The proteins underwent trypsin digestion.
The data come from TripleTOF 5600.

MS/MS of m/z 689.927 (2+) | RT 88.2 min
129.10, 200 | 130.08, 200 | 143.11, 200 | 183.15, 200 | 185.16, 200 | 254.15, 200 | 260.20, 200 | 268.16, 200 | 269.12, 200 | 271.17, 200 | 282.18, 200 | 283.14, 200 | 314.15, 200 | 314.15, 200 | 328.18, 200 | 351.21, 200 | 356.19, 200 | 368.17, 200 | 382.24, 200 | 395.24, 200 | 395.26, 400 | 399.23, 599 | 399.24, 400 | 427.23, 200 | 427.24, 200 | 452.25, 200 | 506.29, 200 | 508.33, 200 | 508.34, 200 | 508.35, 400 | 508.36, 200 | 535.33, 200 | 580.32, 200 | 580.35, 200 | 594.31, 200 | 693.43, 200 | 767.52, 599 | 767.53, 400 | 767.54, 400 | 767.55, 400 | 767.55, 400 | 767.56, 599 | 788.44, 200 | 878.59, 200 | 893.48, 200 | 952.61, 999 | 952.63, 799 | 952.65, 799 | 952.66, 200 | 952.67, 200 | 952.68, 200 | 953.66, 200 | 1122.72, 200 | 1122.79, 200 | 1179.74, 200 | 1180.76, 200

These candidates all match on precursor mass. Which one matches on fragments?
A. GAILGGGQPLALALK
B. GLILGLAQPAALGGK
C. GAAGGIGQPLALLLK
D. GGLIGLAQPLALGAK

Result: C, GAAGGIGQPLALLLK.

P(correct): 0.99
Identified fragments: 260.20 (y2) | 767.54 (y7) | 952.61 (y9) | 1122.72 (y11) | 1179.74 (y12) | 314.15 (b5) | 427.23 (b6) | 893.48 (b11) | 129.10 (y1-H2O) | 399.23 (a6)